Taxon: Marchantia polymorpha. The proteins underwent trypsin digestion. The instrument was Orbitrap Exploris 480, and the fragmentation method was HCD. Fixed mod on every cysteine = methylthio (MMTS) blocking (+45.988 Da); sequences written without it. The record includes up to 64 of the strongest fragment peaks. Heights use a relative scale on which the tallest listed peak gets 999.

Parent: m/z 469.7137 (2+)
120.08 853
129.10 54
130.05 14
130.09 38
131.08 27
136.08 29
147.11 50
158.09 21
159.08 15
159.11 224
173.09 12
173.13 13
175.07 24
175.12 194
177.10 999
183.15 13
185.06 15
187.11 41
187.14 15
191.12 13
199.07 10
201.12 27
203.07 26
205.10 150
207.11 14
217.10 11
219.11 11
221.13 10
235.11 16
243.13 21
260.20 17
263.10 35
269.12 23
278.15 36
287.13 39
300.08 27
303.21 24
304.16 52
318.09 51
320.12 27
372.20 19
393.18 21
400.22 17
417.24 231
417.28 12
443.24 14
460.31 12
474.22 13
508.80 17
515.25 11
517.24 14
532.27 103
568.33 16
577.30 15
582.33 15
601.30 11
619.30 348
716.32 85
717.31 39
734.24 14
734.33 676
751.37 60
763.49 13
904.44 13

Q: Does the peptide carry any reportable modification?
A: Negative.

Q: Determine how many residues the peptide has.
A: Residue count: 8.

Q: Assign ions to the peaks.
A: {"y(1)": 175.12, "y(2)": 304.16, "y(3)": 417.24, "y(4)": 532.27, "y(5)": 619.30, "y(6)": 734.33, "b(2)": 205.10, "b(3)": 320.12, "y(1)-NH3": 158.09, "y(2)-NH3": 287.13, "y(3)-NH3": 400.22, "y(4)-NH3": 515.25, "y(5)-H2O": 601.30, "y(6)-H2O": 716.32, "a(2)": 177.10, "internal-DS-CO": 175.07, "internal-DS-H2O": 185.06, "internal-DS": 203.07, "internal-FD-CO": 235.11, "internal-IE": 243.13, "internal-FD": 263.10, "internal-DSD-H2O": 300.08, "internal-DSD": 318.09, "imm(F)": 120.08}

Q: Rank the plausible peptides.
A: GFDSDIER
Match probability: 0.99

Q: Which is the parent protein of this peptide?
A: CAAX prenyl protease 2/Lysostaphin resistance protein A-like domain-containing protein (AXG93_1502s1150, A0A176WFF5), residues 46 to 53.

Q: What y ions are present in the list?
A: y1, y2, y3, y4, y5 and y6.

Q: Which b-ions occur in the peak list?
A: b2 and b3.